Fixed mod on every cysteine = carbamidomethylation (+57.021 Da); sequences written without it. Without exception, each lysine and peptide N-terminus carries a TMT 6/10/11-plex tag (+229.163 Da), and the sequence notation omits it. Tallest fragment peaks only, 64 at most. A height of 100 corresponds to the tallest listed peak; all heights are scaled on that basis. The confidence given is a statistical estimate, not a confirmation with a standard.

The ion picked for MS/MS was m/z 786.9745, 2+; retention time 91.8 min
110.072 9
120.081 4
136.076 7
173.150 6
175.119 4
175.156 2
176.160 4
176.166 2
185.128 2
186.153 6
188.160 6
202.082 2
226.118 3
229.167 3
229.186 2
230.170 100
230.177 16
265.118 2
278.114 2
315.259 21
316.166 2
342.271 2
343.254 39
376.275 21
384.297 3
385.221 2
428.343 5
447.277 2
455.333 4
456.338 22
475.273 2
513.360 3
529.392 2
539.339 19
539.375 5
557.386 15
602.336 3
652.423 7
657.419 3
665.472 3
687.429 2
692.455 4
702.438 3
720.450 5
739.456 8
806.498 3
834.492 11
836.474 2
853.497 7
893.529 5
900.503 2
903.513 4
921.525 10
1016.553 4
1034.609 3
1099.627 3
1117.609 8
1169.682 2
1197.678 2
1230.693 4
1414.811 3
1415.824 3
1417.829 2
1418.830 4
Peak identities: y1 376.275, y2 539.339, y3 652.423, y4 739.456, y5 853.497, y6 1016.553, y7 1117.609, y8 1230.693, b1 343.254, b2 456.338, b3 557.386, b4 720.450, b5 834.492, b6 921.525, b7 1034.609, b8 1197.678, y5-NH3 836.474, b3-H2O 539.375, b4-H2O 702.438, b6-H2O 903.513, a1 315.259, a2 428.343, a3 529.392, a4 692.455, a5 806.498, a6 893.529, a8 1169.682, NS internal 202.082, TY internal 265.118, YN internal 278.114, Y immonium 136.076, whole tag 230.170
Likeliest peptide: LLTYNSLYK (firm)
Mass error: +1.0 ppm
Intensity explained: 76%
Backbone bonds with an ion: 8 of 8
Protein: Helicase MOV-10 (MOV10, Q9HCE1)
Protein positions: 706-714
Protein's organism: Homo sapiens
Neutral mass: 1571.934 Da

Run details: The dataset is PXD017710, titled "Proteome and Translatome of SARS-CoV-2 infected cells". This one is from Homo sapiens. Sample details: run type: fraction series; material: cells; fraction: 7. The enzyme used for digestion was trypsin. Fragment spectra were generated by HCD and measured on Q Exactive HF.